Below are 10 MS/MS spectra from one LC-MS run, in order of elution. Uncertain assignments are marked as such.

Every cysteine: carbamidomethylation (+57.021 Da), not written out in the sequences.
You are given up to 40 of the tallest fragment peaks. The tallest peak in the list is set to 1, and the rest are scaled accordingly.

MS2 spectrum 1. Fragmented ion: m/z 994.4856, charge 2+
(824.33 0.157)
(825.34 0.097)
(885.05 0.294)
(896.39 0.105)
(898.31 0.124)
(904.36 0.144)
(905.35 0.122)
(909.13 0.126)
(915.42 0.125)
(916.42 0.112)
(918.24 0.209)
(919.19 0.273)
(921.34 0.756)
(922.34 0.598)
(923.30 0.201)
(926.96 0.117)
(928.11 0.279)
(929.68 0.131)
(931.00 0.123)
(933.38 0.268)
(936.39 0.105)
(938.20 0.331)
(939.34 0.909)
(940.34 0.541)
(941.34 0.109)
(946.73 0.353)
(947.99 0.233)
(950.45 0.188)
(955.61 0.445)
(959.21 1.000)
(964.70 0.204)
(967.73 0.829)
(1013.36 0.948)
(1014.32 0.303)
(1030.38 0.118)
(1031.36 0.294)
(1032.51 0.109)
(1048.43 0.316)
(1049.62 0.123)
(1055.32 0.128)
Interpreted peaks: 933.38 -> y7 | 1048.43 -> y8 | 1049.62 -> y8 13C | 1055.32 -> b8
Leading candidate: DYRRPHDDEYRRPRG
Estimated probability: 0.60

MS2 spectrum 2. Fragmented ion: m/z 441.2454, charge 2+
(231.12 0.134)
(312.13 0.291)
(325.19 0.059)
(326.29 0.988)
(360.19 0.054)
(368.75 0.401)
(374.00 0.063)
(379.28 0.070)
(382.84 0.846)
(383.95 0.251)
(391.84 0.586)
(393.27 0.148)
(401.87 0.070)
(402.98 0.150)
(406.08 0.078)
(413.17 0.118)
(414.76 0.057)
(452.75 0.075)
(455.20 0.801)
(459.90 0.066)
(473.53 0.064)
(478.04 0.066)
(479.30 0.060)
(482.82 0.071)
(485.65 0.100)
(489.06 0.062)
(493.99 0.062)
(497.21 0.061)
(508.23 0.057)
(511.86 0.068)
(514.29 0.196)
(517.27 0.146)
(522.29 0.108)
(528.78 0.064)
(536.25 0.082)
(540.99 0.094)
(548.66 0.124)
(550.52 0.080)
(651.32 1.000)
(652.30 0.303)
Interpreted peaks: 231.12 -> y2 | 326.29 -> b5^2 | 382.84 -> b6^2 | 479.30 -> y4-H2O | 514.29 -> b4 | 651.32 -> b5 | 652.30 -> b5 13C
Leading candidate: DRLEHLV
Estimated probability: 0.85

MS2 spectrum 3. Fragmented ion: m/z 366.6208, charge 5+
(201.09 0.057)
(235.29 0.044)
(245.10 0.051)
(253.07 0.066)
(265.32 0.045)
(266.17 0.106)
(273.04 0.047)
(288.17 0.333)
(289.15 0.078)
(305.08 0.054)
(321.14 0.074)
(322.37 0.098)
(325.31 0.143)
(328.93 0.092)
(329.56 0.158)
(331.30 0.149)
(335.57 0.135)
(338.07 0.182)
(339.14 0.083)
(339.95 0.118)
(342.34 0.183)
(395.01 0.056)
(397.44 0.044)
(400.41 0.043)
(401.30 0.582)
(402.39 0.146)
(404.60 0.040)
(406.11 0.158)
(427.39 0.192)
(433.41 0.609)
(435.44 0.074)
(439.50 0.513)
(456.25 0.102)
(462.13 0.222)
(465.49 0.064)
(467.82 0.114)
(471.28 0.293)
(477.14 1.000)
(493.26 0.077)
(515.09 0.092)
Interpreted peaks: 325.31 -> b3-NH3 | 331.30 -> y3 | 342.34 -> b3 | 401.30 -> b10^3 | 471.28 -> b4
Leading candidate: QGRELRADFKLIAKAL
Estimated probability: 0.90

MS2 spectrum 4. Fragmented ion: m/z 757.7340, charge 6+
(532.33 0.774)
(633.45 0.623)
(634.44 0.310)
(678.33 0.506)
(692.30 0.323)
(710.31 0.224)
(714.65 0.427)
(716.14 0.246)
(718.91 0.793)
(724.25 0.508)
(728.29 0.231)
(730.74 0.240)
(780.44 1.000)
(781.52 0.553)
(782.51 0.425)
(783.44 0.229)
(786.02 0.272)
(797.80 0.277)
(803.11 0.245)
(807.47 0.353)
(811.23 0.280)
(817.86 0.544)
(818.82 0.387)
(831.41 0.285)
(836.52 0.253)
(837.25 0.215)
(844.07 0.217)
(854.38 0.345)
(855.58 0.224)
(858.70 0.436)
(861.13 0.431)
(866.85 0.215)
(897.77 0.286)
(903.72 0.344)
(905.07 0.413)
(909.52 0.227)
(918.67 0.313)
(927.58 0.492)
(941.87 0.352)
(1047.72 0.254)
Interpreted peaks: 532.33 -> y4 | 633.45 -> y5 | 634.44 -> y5 13C | 780.44 -> y6 | 781.52 -> y6 13C | 836.52 -> y14^2 | 866.85 -> y21^3 | 927.58 -> y7
Leading candidate: DTFKEPTQRSAARKTVKKTFEEKYQSGKSAWFFTPLRF
Estimated probability: 0.90

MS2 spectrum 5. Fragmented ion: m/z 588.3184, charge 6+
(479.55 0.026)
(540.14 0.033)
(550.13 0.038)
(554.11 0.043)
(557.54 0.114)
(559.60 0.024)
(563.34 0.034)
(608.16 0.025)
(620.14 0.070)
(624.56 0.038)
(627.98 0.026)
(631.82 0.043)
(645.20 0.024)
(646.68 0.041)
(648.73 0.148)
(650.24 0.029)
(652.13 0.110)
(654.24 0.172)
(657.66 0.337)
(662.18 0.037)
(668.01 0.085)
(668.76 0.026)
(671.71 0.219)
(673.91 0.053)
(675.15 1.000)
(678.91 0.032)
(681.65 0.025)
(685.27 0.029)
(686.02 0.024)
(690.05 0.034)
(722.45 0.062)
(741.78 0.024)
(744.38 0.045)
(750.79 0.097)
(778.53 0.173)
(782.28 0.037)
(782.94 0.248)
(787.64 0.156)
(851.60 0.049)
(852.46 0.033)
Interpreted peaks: no ion series assigned
Leading candidate: DKELEEIRNLEIWKAGEVVRSLRPEHNKH
Estimated probability: 0.60

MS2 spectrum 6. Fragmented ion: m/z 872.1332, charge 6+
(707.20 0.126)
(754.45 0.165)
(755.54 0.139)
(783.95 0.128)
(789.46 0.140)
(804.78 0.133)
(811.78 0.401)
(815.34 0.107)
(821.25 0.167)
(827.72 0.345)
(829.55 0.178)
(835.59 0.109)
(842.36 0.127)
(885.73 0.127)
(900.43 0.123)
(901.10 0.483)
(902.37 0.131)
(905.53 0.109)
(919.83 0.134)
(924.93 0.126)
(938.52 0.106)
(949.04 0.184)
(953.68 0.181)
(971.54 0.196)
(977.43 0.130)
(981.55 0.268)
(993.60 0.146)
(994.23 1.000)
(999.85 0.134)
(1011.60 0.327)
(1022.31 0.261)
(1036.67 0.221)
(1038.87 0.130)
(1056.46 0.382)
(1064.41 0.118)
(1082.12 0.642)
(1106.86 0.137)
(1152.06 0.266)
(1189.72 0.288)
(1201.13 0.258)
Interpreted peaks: no ion series assigned
Leading candidate: unidentified

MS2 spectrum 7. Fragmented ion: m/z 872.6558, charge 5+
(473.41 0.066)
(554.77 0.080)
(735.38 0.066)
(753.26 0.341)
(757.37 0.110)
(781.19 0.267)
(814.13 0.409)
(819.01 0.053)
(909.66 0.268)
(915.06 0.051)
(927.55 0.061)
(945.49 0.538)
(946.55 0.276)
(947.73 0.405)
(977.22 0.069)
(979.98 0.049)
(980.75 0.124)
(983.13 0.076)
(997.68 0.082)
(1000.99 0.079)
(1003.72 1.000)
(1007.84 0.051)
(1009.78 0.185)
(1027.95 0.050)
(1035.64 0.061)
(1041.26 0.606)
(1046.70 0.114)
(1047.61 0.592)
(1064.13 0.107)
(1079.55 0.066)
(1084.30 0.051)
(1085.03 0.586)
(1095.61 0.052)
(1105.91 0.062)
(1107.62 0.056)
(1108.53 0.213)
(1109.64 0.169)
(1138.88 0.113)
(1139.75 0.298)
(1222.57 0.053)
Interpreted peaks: 473.41 -> y9^2 | 554.77 -> y10^2 | 781.19 -> b20^3 | 927.55 -> y9-H2O | 945.49 -> y9 | 946.55 -> y9 13C | 1085.03 -> b29^3 | 1108.53 -> y10 | 1109.64 -> y10 13C | 1138.88 -> y31-H2O^3 or b30^3
Leading candidate: DIHHNPVDVYRSYISSELSKINGVDVSLIYPALETSISK
Estimated probability: 0.60

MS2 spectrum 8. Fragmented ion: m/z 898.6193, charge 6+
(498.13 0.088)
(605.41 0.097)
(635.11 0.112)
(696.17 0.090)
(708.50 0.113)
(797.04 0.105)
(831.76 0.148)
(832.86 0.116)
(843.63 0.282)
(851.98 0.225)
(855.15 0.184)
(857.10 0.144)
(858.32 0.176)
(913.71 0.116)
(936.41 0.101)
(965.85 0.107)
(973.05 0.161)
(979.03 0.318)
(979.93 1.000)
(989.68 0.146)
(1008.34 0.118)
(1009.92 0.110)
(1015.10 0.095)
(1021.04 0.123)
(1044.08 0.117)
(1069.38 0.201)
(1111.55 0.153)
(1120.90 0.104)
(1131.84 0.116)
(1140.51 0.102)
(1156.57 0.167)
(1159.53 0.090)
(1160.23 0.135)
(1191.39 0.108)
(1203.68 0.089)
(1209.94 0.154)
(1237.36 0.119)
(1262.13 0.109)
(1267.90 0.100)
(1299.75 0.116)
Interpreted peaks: no ion series assigned
Leading candidate: no peptide assigned

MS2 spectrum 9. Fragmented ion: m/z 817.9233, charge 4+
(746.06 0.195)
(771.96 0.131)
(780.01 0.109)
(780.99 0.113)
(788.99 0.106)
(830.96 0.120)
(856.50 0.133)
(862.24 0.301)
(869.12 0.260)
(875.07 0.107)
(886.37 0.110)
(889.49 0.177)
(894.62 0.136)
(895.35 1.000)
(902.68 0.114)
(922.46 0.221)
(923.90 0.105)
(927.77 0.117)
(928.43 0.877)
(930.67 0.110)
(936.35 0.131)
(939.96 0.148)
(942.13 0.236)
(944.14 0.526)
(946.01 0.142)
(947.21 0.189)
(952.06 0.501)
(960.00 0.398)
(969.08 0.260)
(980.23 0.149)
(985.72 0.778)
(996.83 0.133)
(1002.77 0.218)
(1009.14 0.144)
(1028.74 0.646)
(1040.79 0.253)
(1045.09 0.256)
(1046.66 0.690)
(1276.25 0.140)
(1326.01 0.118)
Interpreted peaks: 862.24 -> y23^3 | 939.96 -> y17^2 | 996.83 -> y19^2 | 1028.74 -> y10 | 1046.66 -> b19-H2O^2 or b29^3
Leading candidate: DAETAVVEEWFGGYKVSKLMRQLGAGSLLN
Estimated probability: 0.75

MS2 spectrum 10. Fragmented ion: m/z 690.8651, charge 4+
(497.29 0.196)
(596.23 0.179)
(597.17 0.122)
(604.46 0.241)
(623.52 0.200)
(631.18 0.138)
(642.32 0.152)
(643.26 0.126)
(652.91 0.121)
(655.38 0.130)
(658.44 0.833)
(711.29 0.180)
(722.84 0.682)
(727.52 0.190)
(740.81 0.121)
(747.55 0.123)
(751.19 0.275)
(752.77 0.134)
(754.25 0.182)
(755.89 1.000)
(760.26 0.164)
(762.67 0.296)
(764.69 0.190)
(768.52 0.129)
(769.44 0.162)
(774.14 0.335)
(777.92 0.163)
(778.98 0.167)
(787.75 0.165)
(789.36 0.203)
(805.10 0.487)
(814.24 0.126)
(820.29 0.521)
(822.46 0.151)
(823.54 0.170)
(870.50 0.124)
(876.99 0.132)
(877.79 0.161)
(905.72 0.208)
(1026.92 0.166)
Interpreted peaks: 497.29 -> y4 | 596.23 -> y5 | 652.91 -> y19^3 | 727.52 -> b12^2 | 777.92 -> b13^2 | 805.10 -> b6 | 905.72 -> b16^2
Leading candidate: DHLFYEAHVDLLTALAGGQIVVEHL
Estimated probability: 0.90

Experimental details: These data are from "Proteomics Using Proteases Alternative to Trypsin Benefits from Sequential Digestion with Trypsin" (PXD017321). Species: Schizosaccharomyces pombe OY26. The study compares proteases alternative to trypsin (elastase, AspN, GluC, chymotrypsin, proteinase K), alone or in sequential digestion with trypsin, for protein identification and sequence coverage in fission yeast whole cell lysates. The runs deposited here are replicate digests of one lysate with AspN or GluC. Recorded for this sample: strain: oy26; material: whole cell lysate; extract: in-gel digest with AspN. Proteins were proteolysed with Asp-N. Spectra were acquired by CID fragmentation; the instrument was LTQ Orbitrap Elite. MS2 resolution: low (0.5 m/z tolerance).